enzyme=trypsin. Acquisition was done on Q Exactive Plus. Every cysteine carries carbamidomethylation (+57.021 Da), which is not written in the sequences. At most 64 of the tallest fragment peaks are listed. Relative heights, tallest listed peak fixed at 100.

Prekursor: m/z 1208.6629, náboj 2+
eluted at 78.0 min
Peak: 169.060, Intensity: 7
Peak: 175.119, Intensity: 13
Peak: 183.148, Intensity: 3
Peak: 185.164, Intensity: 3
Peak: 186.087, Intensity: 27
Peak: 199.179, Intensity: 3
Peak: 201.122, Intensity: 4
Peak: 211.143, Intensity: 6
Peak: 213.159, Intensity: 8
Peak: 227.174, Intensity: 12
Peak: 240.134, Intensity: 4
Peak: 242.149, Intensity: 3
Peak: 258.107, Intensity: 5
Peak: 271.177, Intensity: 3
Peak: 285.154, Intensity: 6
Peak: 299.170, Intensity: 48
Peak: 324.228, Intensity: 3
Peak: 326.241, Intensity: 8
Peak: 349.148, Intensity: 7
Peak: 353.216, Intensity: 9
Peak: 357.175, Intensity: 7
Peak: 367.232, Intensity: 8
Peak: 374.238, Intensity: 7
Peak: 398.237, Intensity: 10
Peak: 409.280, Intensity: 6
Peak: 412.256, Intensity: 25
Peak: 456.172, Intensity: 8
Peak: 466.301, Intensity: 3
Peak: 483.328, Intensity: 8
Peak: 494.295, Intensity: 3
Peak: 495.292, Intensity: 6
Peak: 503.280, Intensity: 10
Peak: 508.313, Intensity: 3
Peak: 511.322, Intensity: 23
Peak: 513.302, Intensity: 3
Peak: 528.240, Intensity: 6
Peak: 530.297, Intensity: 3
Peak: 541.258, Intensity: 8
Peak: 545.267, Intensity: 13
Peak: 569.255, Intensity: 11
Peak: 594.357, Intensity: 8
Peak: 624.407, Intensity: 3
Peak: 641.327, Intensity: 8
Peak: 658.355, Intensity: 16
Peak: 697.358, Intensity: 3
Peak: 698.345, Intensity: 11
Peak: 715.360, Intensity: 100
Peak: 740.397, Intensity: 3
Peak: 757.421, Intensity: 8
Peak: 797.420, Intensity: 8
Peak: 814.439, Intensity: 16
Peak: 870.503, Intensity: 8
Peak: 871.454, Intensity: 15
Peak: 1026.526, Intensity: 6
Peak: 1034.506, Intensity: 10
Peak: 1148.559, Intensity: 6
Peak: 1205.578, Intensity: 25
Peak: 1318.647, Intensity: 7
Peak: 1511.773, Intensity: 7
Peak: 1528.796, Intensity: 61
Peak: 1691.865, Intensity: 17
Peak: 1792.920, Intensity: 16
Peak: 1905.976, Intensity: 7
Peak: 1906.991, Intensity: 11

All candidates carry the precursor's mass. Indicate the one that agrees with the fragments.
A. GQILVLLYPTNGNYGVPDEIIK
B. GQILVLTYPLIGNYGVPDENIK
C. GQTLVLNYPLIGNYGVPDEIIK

The answer is GQILVLTYPLIGNYGVPDENIK, option B. Matched b and y ion counts: 9 for A, 18 for B and 2 for C.

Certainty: near certain
Ion assignments:
- 169.060: b2-17
- 183.148: int. PL-28
- 185.164: int. LV-28
- 186.087: b2
- 199.179: int. IL-28
- 211.143: int. PL
- 213.159: int. LV
- 227.174: int. IL
- 242.149: int. QI
- 271.177: a3
- 285.154: int. IGN
- 299.170: b3
- 324.228: int. PLI
- 326.241: int. ILV
- 357.175: int. ENI
- 374.238: y3
- 398.237: int. LIGN
- 412.256: b4
- 456.172: int. PDEN
- 483.328: a5
- 494.295: b5-17
- 495.292: int. PLIGN
- 503.280: y4
- 511.322: b5
- 569.255: int. PDENI
- 624.407: b6
- 658.355: int. PLIGNY
- 697.358: y6-18
- 698.345: y6-17
- 715.360: y6
- 814.439: y7
- 870.503: b8-18
- 871.454: y8
- 1034.506: y9
- 1148.559: y10
- 1205.578: y11
- 1318.647: y12
- 1511.773: y14-17
- 1528.796: y14
- 1691.865: y15
- 1792.920: y16
- 1905.976: y17
- 1906.991: y17 iso1